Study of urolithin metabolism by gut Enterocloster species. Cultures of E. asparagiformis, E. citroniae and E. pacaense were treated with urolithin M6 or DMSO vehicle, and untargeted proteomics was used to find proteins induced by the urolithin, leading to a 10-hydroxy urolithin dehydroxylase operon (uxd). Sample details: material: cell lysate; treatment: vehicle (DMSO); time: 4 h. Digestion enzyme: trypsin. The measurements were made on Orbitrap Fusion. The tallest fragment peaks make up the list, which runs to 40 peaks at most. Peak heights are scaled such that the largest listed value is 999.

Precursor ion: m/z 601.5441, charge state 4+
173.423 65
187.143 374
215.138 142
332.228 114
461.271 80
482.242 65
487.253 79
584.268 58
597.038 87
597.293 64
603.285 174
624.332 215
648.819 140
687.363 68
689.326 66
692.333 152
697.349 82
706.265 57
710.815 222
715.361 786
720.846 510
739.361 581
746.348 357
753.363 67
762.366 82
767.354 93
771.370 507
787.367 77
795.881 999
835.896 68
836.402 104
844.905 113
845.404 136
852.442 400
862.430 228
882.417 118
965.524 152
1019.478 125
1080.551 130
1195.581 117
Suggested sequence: KAESADIFTGSTDDLIDYEGKK
Est. probability: 99%
Runners-up: none
Formula: C104H163N25O40; Precursor error: -0.7 ppm; Explained intensity: 67%; Backbone bonds with an ion: 14 of 21; Species: [Clostridium] asparagiforme; Neutral mass: 2402.147 Da
Assignments:
173.423 65 ?
187.143 374 ?
215.138 142 ?
332.228 114 y3
461.271 80 y4
482.242 65 b9^2
487.253 79 b5
584.268 58 b6-H2O
597.038 87 prec-H2O^4
597.293 64 prec-NH3^4
603.285 174 ?
624.332 215 y5
648.819 140 y11^2
687.363 68 a7
689.326 66 ?
692.333 152 y12^2
697.349 82 b7-H2O
706.265 57 ?
710.815 222 b14-H2O^2
715.361 786 b7
720.846 510 y13^2
739.361 581 y6
746.348 357 ?
753.363 67 ?
762.366 82 y14-H2O^2
767.354 93 b15-H2O^2
771.370 507 y14^2
787.367 77 ?
795.881 999 ?
835.896 68 y15-H2O^2
836.402 104 y15-H2O^2 isotope
844.905 113 y15^2
845.404 136 b8-NH3
852.442 400 y7
862.430 228 b8
882.417 118 ?
965.524 152 y8
1019.478 125 ?
1080.551 130 y9
1195.581 117 y10